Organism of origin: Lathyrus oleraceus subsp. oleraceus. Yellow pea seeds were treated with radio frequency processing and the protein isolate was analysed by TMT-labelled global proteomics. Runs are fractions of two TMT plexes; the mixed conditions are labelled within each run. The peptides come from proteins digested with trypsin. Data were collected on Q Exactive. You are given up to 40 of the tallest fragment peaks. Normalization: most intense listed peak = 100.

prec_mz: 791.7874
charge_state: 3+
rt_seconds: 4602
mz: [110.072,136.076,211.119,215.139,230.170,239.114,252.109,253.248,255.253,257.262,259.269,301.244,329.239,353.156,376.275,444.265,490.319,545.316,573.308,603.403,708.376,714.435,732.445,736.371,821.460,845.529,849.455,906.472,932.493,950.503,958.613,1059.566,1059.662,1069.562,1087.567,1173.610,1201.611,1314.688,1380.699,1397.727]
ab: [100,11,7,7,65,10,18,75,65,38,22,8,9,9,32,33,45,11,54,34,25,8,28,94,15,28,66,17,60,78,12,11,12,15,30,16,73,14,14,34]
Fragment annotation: 376.275 (y1+ +K[TMT6plex]), 490.319 (y2+ +N), 603.403 (y3+ +I), 732.445 (y4+ +E), 845.529 (y5+ +L), 958.613 (y6+ +L), 1059.662 (y7+ +T), 329.239 (b1+ +[TMT6plex]-V), 444.265 (b2+ +D), 573.308 (b3+ +E), 736.371 (b4+ +Y), 849.455 (b5+ +I), 950.503 (b6+ +T), 1087.567 (b7+ +H), 1201.611 (b8+ +N), 1314.688 (b9+ +L), 708.376 (b10++ +T), 821.460 (b12++ +LL), 714.435 (y4-H2O+), 932.493 (b6-H2O+), 1397.727 (b10-H2O+), 301.244 (a1+), 545.316 (a3+), 1059.566 (a7+), 1173.610 (a8+), 211.119 (internal-TH-CO), 215.139 (internal-IT), 239.114 (internal-TH), 252.109 (internal-HN), 353.156 (internal-THN), 110.072 (immonium H), 136.076 (immonium Y), 230.170 (intact tag)
Interpretation: [TMT6plex]-VDEYITHNLTLLEINK[TMT6plex] (99%)
Modified residues: a TMT 6/10/11-plex tag on the N-terminus and a TMT 6/10/11-plex tag on K16; Formula: C102[13C]8H179N23[15N]2O32; Calculated mass: 2372.3357 Da; Precursor error: +2.0 ppm; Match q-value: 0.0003; Observed mass: 2372.340 Da